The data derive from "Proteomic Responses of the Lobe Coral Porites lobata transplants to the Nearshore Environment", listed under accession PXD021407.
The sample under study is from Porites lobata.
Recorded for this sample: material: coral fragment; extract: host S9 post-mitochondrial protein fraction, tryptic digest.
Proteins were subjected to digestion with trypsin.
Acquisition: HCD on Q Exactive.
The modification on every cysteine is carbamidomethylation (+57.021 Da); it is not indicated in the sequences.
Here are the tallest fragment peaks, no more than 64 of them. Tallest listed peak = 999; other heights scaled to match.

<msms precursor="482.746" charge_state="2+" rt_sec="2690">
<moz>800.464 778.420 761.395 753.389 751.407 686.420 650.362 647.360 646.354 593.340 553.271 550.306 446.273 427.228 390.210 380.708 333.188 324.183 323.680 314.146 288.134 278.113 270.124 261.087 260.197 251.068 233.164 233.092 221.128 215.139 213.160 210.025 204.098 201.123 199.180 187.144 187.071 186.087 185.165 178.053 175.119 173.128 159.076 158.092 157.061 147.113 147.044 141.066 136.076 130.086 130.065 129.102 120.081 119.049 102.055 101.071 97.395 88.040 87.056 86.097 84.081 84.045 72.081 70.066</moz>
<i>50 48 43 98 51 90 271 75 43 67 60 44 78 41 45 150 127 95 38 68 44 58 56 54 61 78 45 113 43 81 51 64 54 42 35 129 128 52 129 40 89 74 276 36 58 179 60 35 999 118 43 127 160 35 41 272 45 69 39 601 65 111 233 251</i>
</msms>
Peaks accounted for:
- y_1 +R, 175.119
- y_3 +SA, 333.188
- y_4 +L, 446.273
- y_5 +F, 593.340
- y_6 +G, 650.362
- y_7 +Q, 778.420
- b_2 +DA, 187.071
- y_1-NH3, 158.092
- y_7-NH3, 761.395
- y_7-H2O++, 380.708
- a_1, 88.040
- a_2, 159.076
- imm(Q-NH3), 84.045
- imm(L/I), 86.097
- imm(Q), 101.071
- imm(F), 120.081
Peptide: DAQGFLSAR, 0.99
Modified residues: none
Calculated mass: 963.4774 Da
Matched intensity: 36%
Backbone bonds with an ion: 6 of 8
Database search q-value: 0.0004
Species: Porites lobata